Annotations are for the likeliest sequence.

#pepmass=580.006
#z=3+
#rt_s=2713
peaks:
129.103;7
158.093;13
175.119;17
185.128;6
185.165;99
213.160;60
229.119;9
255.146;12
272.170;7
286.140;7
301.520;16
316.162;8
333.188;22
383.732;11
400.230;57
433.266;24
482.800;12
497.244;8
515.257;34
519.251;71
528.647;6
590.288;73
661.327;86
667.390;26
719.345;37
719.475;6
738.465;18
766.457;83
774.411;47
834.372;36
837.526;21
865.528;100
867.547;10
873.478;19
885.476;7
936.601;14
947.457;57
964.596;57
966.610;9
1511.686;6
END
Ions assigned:
m/z 158.09: y1-NH3
m/z 175.12: y1
m/z 185.13: int(AI)
m/z 185.17: int(VL-CO)
m/z 213.16: int(VL)
m/z 316.16: y3-NH3
m/z 333.19: y3
m/z 383.73: b8^2
m/z 433.27: b9^2
m/z 482.80: b10^2
m/z 519.25: y5
m/z 590.29: y6
m/z 661.33: y7
m/z 667.39: b7
m/z 738.47: a8
m/z 766.46: b8
m/z 774.41: y8
m/z 837.53: a9
m/z 865.53: b9
m/z 873.48: y9
m/z 936.60: a10
m/z 964.60: b10
Shortlist:
1) SAIRPAAVVVLAAGEGTR (0.99)
Mods: none; Molecular formula: C75H132N24O23; Theoretical neutral mass: 1736.9897 Da; Share of listed intensity explained: 73%; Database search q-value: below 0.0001; Source protein: Bifunctional protein GlmU (glmU, A0ABY6I6D9); Observed mass: 1736.996 Da; Residues whose order the peaks leave open: S1-A7, G14-E15, G16-T17

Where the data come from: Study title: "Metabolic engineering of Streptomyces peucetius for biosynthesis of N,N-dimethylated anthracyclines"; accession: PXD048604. Taxon: Streptomyces peucetius subsp. caesius. The digesting enzyme was trypsin. The instrument was Q Exactive HF, and the fragmentation method was HCD.